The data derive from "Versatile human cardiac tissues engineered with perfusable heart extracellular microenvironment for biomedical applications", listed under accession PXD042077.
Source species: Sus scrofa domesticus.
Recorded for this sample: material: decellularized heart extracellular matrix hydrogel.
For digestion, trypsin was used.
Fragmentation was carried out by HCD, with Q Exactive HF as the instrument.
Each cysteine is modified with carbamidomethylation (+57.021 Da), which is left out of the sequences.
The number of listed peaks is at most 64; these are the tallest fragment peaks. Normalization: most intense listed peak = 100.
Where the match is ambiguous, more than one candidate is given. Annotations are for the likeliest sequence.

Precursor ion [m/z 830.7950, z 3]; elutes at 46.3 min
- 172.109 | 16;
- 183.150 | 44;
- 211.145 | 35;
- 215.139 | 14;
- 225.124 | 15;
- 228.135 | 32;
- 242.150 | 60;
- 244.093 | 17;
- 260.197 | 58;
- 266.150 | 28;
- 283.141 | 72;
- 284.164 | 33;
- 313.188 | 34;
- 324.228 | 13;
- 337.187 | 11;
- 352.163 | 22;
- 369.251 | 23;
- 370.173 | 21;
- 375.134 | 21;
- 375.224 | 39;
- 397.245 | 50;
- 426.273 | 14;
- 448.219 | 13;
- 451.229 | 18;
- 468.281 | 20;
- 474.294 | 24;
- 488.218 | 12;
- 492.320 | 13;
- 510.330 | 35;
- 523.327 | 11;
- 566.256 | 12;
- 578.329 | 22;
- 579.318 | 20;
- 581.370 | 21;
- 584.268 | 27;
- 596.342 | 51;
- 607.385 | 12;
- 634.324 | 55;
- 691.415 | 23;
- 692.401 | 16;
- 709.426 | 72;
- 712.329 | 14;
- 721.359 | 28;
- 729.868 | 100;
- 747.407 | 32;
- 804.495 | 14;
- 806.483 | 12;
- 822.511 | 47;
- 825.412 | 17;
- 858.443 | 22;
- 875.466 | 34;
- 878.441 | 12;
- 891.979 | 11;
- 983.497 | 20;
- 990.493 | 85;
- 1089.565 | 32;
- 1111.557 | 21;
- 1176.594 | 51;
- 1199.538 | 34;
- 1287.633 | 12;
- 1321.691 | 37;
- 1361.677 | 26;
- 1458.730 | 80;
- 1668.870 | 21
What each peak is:
y2 260.20
y3 375.22
y4 474.29
y5 634.32
y6 747.41
y7 875.47
y8 990.49
y9 1089.57
y10 1176.59
y12 1361.68
y13 1458.73
y13^2+ 729.87
y15 1668.87
b2 242.15
b3 313.19
b6 596.34
b7 709.43
b8 822.51
y7-17 858.44
y11-17 1287.63
y13-17^2+ 721.36
b2-17 225.12
b6-18 578.33
b6-17 579.32
b7-18 691.42
b7-17 692.40
b8-18 804.50
int(LP-28) 183.15
int(LP) 211.15
int(DQ) 244.09
int(PGQ) 283.14
int(ILP) 324.23
int(PGQS) 370.17
int(CVD) 375.13
int(PSVI) 397.25
int(LCVD) 488.22
int(PSVIL) 510.33
int(PGQSVD) 584.27
int(PSVILP) 607.39
Leading candidate: IQAPSVILPLPGQSVDQLCVDLK (99%)
Mods: only the fixed ones
Theoretical neutral mass: 2489.3563 Da
Mass error: +2.7 ppm
Share of listed intensity explained: 75%
Bond coverage: 16 of 22
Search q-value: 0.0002
Observed mass: 2489.363 Da